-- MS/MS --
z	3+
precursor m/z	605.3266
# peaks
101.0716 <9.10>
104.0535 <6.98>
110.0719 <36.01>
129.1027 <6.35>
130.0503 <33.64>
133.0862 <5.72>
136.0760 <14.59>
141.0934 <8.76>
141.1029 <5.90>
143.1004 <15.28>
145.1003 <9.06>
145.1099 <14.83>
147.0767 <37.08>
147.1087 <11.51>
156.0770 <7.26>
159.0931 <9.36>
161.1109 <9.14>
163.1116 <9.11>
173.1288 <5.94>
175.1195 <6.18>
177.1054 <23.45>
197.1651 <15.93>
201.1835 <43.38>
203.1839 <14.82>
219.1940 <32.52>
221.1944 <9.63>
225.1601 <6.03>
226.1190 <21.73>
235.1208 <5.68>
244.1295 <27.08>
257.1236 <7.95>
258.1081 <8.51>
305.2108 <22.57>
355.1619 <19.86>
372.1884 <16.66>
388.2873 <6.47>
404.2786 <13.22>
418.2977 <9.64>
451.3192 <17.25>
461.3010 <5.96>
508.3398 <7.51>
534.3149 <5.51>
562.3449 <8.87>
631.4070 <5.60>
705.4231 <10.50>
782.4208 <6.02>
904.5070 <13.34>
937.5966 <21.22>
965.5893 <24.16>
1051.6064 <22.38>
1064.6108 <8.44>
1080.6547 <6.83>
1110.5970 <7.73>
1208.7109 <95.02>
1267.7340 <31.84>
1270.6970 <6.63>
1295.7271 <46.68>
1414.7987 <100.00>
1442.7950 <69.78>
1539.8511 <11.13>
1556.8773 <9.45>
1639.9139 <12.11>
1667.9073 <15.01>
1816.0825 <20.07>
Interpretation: MSMK[iTRAQ8plex]IRPFFPQQ, probability 99%
Theoretical neutral mass: 1812.9686 Da
Precursor mass error: -5.8 ppm
Share of listed intensity explained: 41%
Bonds covered: 6 of 11
Protein match: Fibrinogen beta chain (FGB, P02675)
Position in protein: 480-491
Neutral mass: 1812.958 Da
Peak annotations:
147.0767 → y1
372.1884 → y3
782.4208 → b4
1051.6064 → b6
1295.7271 → b8
1442.7950 → b9
1539.8511 → b10
1667.9073 → b11
130.0503 → y1-17
257.1236 → y2-18
258.1081 → y2-17
355.1619 → y3-17
1267.7340 → a8
1414.7987 → a9
1639.9139 → a11
101.0716 → Imm-Q
104.0535 → Imm-M
305.2108 → cleaved tag

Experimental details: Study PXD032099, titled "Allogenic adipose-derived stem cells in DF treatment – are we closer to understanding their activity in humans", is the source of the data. Sample source (organism): Homo sapiens. Experimental condition: material: wound scraping; clinical group: neuropathic diabetic foot ulcer. The protein sample was treated with trypsin for digestion. Acquisition was done on Q Exactive. Note that fragments of known charge are reported as if singly charged.